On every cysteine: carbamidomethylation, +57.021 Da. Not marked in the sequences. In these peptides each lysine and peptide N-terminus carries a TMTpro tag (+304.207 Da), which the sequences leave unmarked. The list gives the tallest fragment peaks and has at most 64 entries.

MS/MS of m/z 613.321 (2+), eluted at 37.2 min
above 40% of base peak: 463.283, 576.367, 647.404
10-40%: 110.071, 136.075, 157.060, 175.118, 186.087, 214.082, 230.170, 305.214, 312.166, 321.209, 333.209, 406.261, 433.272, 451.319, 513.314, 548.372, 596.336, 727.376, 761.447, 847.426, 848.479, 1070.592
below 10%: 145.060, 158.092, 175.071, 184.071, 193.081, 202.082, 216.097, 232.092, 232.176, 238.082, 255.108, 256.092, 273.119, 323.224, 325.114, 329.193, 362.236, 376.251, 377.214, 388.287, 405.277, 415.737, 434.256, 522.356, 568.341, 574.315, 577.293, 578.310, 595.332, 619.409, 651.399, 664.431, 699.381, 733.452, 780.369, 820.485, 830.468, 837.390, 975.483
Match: TGLANSQGSS
Assignment confidence: 0.99
Other candidates: -
Modifications: only the fixed ones
Monoisotopic mass: 1224.6271 Da
Share of listed intensity explained: 44%
Protein match: Inner nuclear membrane protein Man1 (Lemd3, Q9WU40)
Species: Mus musculus
Neutral mass: 1224.627 Da
Assignments: y2-18 = 175.071, y2 = 193.081, y3-18 = 232.092, internal ANS-18 = 255.108, internal ANS = 273.119, whole tag = 305.214, b1 = 406.261, b2 = 463.283, a3 = 548.372, b3 = 576.367, a4 = 619.409, b4 = 647.404, a5 = 733.452, b5 = 761.447, a6 = 820.485, b6-18 = 830.468, b6 = 848.479

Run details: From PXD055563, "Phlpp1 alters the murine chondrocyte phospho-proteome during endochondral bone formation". Source organism: Mus musculus. The sample: material: chondrocytes; extract: total protein (unenriched); fraction: 09. The digest was prepared with trypsin. MS used: Orbitrap Fusion Lumos.